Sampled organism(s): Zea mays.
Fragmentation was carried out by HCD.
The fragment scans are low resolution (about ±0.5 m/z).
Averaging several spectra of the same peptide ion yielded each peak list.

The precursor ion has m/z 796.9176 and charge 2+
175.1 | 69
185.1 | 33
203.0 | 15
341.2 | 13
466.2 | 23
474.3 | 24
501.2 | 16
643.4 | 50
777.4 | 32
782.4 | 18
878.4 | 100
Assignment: EVSNVSVTDGIAVFR - 60%
Peak labels:
175.1: y1
474.3: y4-18
501.2: a5
777.4: y7
878.4: y8